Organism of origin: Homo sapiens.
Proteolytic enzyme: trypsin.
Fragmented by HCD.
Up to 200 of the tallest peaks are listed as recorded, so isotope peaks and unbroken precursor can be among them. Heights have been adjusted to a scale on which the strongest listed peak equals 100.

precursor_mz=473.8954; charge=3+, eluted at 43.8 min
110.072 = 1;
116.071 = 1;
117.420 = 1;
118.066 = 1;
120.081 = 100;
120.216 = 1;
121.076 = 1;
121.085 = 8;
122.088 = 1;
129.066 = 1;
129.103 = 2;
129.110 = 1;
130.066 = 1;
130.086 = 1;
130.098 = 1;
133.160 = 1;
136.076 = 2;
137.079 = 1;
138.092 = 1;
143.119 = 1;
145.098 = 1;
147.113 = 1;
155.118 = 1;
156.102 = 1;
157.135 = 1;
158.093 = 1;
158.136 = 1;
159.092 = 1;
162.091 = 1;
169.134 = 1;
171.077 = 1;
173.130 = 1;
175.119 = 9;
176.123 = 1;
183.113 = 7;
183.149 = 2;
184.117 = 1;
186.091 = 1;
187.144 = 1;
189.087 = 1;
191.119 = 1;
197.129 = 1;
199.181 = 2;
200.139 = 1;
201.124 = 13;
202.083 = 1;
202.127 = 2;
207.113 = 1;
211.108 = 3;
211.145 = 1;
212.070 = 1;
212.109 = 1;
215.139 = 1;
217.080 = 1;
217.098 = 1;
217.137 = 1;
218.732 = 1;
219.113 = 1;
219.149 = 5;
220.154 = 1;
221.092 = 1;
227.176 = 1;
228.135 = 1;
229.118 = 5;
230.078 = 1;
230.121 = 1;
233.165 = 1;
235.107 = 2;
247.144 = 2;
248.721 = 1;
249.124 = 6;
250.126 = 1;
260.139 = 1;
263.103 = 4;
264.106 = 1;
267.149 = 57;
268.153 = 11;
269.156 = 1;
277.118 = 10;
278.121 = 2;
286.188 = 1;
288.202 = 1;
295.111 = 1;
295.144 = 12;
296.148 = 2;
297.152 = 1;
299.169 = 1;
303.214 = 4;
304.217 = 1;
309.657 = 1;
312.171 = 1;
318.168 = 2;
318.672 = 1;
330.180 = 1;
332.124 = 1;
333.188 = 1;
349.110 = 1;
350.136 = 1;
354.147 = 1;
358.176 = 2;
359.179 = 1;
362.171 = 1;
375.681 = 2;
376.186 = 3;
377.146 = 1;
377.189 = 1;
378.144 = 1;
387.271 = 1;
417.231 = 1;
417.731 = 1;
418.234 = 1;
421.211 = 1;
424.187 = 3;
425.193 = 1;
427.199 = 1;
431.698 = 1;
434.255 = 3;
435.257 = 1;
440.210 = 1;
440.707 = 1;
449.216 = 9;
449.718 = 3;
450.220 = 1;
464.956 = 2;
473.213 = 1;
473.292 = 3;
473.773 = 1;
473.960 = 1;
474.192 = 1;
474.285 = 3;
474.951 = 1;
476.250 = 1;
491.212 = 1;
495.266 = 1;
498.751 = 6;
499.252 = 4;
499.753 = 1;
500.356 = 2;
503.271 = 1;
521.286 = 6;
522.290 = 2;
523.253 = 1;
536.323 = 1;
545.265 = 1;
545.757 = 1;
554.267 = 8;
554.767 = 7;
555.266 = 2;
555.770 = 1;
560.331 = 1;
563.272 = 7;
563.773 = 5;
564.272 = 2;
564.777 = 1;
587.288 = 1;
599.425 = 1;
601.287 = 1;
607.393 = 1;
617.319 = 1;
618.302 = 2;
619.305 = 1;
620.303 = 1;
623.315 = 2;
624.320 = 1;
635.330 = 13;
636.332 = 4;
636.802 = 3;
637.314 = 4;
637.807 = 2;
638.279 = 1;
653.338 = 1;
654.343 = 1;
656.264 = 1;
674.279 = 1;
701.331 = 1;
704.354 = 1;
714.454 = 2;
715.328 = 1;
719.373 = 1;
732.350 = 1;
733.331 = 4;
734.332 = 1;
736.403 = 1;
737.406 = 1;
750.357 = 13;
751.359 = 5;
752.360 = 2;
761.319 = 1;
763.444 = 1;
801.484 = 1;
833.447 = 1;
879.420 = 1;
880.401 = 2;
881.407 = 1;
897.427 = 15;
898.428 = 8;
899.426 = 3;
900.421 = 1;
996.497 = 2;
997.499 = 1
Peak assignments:
imm F 120.081
imm F isotope 121.085
imm F 2nd isotope 122.088
y1-NH3 158.093
y1 175.119
y1 isotope 176.123
int EV-CO 201.124
int NS 202.083
int EV-CO isotope 202.127
int EV-H2O 211.108
int EV-H2O isotope 212.109
int VF-CO 219.149
int VF-CO isotope 220.154
int EV 229.118
int DN 230.078
int EV isotope 230.121
int FD-CO 235.107
int VF 247.144
int FE-CO 249.124
int FE-CO isotope 250.126
int FD 263.103
int FD isotope 264.106
a2 267.149
a2 isotope 268.153
a2 2nd isotope 269.156
int FE 277.118
int FE isotope 278.121
y2-NH3 286.188
b2 295.144
b2 isotope 296.148
b2 2nd isotope 297.152
y2 303.214
y2 isotope 304.217
y5-NH3^2 309.657
y5^2 318.168
y5^2 isotope 318.672
int FEV-H2O 358.176
int FEV-H2O isotope 359.179
int VFD 362.171
y6^2 375.681
int FEV 376.186
int FDN 377.146
int FEV isotope 377.189
y3-NH3 417.231
y3-NH3 isotope 418.234
b3 424.187
b3 isotope 425.193
y3 434.255
y3 isotope 435.257
y7-H2O^2 440.210
y7^2 449.216
y7^2 isotope 449.718
y7^2 2nd isotope 450.220
int EVFD 491.212
y8^2 498.751
y8^2 isotope 499.252
y8^2 2nd isotope 499.753
y4-H2O 503.271
y4 521.286
y4 isotope 522.290
b4 523.253
y9-H2O^2 554.267
y9-H2O^2 isotope 554.767
y9-H2O^2 2nd isotope 555.266
y9-H2O^2 3rd isotope 555.770
y9^2 563.272
y9^2 isotope 563.773
y9^2 2nd isotope 564.272
y9^2 3rd isotope 564.777
y5-H2O 617.319
y5-NH3 618.302
y5-NH3 isotope 619.305
y5-NH3 2nd isotope 620.303
y5 635.330
y5 isotope 636.332
y10^2 636.802
y6-H2O 732.350
y6-NH3 733.331
y6-NH3 isotope 734.332
y6 750.357
y6 isotope 751.359
y6 2nd isotope 752.360
y7-H2O 879.420
y7-NH3 880.401
y7-NH3 isotope 881.407
y7 897.427
y7 isotope 898.428
y7 2nd isotope 899.426
y8 996.497
y8 isotope 997.499
Call: FFEVFDNSMKR
Reliability: very strong
Mass error: -0.6 ppm | Source protein: Transformation/transcription domain-associated protein (TRRAP, Q9Y4A5) | Location: 2458-2468